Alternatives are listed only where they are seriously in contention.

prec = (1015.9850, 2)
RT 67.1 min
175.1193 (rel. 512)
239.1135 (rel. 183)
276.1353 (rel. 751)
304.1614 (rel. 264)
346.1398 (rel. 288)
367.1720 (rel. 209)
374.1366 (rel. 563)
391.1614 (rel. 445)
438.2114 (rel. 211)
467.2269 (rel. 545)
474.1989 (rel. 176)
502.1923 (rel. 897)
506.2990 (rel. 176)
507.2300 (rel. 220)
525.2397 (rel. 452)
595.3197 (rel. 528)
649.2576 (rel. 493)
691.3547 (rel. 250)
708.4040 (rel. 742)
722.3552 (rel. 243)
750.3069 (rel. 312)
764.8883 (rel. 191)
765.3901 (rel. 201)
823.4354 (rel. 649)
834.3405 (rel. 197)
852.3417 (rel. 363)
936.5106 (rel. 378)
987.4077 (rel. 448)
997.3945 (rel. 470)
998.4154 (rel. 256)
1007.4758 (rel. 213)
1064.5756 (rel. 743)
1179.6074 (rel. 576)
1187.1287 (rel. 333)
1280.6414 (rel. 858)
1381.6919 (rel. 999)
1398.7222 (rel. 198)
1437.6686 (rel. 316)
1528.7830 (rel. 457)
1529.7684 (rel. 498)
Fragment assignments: 175.1193 [y1 +R], 722.3552 [y6], 1437.6686 [y12], 1007.4758 [precursor-NH3^2]
Top hit: TYSEIDQMDIIYQAANR
Match confidence: tentative, 60%
Measured neutral mass: 2029.955 Da

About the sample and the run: The sample originates from Maribacter sp. MAR_2009_72. Sample conditions: strain: MAR_2009_72 (DSM 29384); material: cells; medium: HaHa_100V with 0.3 g/L casamino acids; treatment: galactose; dose: 2 g/L; time: harvest at OD600 0.25. The proteins had been digested by trypsin. Fragmentation was carried out by HCD, with Q Exactive HF as the instrument.